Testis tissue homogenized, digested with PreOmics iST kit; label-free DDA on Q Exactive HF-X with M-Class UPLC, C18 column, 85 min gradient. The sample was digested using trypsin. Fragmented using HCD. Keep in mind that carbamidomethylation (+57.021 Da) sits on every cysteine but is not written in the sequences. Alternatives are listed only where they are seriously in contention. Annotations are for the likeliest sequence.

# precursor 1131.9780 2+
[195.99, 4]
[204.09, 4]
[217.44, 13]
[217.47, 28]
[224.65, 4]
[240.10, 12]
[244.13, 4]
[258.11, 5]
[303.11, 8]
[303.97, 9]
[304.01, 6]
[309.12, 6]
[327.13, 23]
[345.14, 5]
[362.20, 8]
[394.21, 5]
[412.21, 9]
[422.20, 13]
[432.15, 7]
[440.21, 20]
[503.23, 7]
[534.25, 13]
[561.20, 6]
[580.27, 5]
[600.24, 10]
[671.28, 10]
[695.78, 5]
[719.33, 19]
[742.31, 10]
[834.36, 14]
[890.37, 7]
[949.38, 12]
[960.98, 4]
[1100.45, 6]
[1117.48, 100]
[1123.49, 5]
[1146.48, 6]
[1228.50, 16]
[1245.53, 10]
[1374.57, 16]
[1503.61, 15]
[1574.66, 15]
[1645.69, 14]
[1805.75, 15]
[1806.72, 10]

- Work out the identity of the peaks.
  362.20: y3, 534.25: y5, 719.33: y7, 834.36: y8, 949.38: y9, 1117.48: y11, 1245.53: y12, 1374.57: y13, 1503.61: y14, 1574.66: y15, 1645.69: y16, 1805.75: y17, 258.11: b2, 345.14: b3, 1146.48: b10, 244.13: y2-NH3, 1100.45: y11-NH3, 1228.50: y12-NH3, 240.10: b2-H2O, 327.13: b3-H2O, 440.21: b4-H2O, 600.24: b5-H2O, 671.28: b6-H2O, 742.31: b7-H2O, 303.11: CAA internal, 432.15: CAAE internal

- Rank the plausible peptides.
  EQSICAAEEQPADDGQGDTNK - confident

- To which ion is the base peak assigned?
  The peak at m/z 1117.48 is assigned to y11, which represents the last 11 residues (PADDGQGDTNK), charge 1+.

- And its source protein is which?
  Translocation protein SEC63 homolog (SEC63, A0AAA9TG38), residues 568 to 588.